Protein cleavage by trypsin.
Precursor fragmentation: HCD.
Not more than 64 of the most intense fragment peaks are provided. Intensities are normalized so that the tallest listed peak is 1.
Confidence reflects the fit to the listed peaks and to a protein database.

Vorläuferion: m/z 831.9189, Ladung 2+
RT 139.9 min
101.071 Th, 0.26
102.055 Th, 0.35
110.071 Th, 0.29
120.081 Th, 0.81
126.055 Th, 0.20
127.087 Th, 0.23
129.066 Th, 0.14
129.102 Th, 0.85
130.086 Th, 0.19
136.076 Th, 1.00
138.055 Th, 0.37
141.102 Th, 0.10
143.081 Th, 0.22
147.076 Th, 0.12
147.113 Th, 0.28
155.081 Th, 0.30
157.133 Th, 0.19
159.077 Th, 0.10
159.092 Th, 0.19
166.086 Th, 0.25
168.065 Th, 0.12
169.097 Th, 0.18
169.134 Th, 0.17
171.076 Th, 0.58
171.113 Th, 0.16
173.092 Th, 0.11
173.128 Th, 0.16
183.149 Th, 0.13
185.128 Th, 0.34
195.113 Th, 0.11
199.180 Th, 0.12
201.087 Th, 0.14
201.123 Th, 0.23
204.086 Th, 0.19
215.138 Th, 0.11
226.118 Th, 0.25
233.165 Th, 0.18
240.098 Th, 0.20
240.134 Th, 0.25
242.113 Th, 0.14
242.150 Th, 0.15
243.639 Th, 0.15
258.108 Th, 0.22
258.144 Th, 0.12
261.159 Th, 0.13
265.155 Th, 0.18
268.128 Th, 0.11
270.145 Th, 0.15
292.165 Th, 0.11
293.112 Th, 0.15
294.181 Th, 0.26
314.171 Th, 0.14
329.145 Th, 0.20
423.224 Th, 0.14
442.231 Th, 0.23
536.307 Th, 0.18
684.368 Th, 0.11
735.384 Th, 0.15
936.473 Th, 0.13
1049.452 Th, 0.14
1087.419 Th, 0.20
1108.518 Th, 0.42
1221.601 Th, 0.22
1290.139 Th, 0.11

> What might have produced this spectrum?
IAEQLGDGDEVIEKF (prob. 90%)

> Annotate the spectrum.
y1 (166.086), y2 (294.181), y3 (423.224), y4 (536.307), y8 (936.473), y10 (1108.518), y11 (1221.601), b2 (185.128), b3 (314.171), b4 (442.231), a2 (157.133), AEQ internal (329.145), imm Q (101.071), imm E (102.055), imm F (120.081)

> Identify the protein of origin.
Phosphomannomutase 1 (PMM1, Q92871), residues 59 to 73.

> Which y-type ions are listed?
y1, y2, y3, y4, y8, y10 and y11.